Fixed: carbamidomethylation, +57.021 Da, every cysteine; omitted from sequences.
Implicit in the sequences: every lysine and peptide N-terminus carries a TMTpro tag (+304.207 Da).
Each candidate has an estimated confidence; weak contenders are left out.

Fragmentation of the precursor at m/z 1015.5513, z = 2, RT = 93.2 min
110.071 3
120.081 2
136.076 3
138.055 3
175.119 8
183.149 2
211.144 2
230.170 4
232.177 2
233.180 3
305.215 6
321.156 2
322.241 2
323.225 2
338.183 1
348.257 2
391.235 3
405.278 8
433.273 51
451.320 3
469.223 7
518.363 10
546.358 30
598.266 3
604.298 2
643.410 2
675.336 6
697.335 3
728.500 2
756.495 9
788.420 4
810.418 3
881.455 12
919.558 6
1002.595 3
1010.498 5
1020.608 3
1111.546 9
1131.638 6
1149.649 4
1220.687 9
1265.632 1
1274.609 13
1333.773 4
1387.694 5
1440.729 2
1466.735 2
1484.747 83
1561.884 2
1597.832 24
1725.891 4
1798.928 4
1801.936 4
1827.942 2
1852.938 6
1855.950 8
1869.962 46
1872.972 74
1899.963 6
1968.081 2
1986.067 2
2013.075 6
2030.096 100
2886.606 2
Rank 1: QLPIYTEAIVEMYR (confidence 99%)
Modifications: only the fixed ones; Formula: C87[13C]7H149N19[15N]2O26S; Matched intensity: 69%; Cleavages seen: 13 of 13; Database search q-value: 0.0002; Species: Rattus norvegicus; Neutral mass: 2029.088 Da
Fragment ions: imm(Y) at 136.076, y1 at 175.119, internal LP-CO at 183.149, internal LP at 211.144, cleaved tag at 305.215, y2-NH3 at 321.156, y2 at 338.183, a1 at 405.278, b1 at 433.273, y3 at 469.223, a2 at 518.363, b2 at 546.358, y4 at 598.266, internal PIYTE at 604.298, b3 at 643.410, internal PIYTEA at 675.336, y5 at 697.335, a4 at 728.500, b4 at 756.495, y6 at 810.418, y7 at 881.455, b5 at 919.558, b6-H2O at 1002.595, y8 at 1010.498, b6 at 1020.608, y9 at 1111.546, b7-H2O at 1131.638, b7 at 1149.649, b8 at 1220.687, y10 at 1274.609, b9 at 1333.773, y11 at 1387.694, y12-H2O at 1466.735, y12 at 1484.747, b11 at 1561.884, y13 at 1597.832, precursor at 2030.096

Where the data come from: Sample origin: Rattus norvegicus. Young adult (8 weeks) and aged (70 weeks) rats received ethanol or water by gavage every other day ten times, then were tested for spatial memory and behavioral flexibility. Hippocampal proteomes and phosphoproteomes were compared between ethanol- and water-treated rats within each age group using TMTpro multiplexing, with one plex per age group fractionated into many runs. Proteolysis: trypsin. These spectra were measured on Q Exactive HF.